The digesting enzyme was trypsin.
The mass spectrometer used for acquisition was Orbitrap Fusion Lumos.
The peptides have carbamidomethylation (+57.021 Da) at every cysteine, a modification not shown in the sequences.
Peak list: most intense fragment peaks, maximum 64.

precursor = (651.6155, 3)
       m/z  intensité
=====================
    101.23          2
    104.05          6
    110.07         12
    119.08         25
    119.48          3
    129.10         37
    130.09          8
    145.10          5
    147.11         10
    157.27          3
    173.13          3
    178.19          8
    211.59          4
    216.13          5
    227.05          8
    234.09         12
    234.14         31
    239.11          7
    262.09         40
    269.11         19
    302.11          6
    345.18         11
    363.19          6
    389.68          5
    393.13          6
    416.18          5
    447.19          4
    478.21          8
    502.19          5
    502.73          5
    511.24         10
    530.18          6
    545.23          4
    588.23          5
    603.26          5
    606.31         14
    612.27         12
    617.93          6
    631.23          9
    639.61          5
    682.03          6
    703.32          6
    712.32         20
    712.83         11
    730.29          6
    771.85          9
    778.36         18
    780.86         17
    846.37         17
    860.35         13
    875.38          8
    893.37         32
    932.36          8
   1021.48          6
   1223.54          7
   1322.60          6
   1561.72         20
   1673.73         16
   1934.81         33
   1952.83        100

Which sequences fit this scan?
#1 TCMHTVSDKDGDKDESK - very high

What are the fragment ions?
147.11: y1
234.14: y2
363.19: y3
478.21: y4
606.31: y5
778.36: y7
389.68: y7++
893.37: y8
1021.48: y9
511.24: y9++
1223.54: y11
612.27: y11++
1322.60: y12
780.86: y14++
846.37: y15++
617.93: y16+++
262.09: b2
393.13: b3
530.18: b4
631.23: b5
730.29: b6
932.36: b8
860.35: b15++
129.10: y1-H2O
130.09: y1-NH3
216.13: y2-H2O
345.18: y3-H2O
703.32: y6-H2O
875.38: y8-H2O
502.73: y9-NH3++
603.26: y11-H2O++
771.85: y14-H2O++
1673.73: y15-H2O
234.09: a2
502.19: a4
1952.83: precursor
239.11: HT internal
269.11: MH internal
416.18: DKDG internal
104.05: Imm-M
110.07: Imm-H